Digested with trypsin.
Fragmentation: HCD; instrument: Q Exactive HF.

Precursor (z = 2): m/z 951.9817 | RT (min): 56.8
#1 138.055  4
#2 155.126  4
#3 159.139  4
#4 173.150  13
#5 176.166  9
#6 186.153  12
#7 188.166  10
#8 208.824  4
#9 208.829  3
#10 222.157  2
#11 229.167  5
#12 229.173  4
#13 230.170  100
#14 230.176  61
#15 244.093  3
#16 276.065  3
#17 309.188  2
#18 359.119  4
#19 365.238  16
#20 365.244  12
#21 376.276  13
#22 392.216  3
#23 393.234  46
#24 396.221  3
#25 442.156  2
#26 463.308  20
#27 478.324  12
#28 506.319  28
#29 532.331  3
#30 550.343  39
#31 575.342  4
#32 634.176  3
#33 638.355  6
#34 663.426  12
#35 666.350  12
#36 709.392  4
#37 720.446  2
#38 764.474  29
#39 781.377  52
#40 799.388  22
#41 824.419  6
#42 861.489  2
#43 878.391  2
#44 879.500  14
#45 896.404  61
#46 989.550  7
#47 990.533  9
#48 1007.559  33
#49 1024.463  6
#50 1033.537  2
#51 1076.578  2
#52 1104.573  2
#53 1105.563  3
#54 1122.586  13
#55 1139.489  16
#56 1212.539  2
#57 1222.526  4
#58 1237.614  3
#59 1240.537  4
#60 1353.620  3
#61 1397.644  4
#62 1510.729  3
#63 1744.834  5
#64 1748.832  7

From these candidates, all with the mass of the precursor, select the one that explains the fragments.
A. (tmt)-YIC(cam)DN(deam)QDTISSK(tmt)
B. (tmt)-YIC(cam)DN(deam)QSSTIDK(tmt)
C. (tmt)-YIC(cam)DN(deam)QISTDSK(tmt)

The answer is A.

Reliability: confident
Fragment assignments:
  376.28 y1
  463.31 y2
  550.34 y3
  663.43 y4
  764.47 y5
  879.50 y6
  1007.56 y7
  1122.59 y8
  1237.61 y9
  1397.64 y10
  1510.73 y11
  393.23 b1
  506.32 b2
  666.35 b3
  781.38 b4
  896.40 b5
  1024.46 b6
  1139.49 b7
  1240.54 b8
  1353.62 b9
  532.33 y3-H2O
  861.49 y6-H2O
  989.55 y7-H2O
  990.53 y7-NH3
  1104.57 y8-H2O
  1105.56 y8-NH3
  878.39 b5-H2O
  1222.53 b8-H2O
  365.24 a1
  478.32 a2
  638.36 a3
  1212.54 a8
  244.09 internal-N(deam)Q
  276.07 internal-C(cam)D
  359.12 internal-DN(deam)Q
  230.17 cleaved tag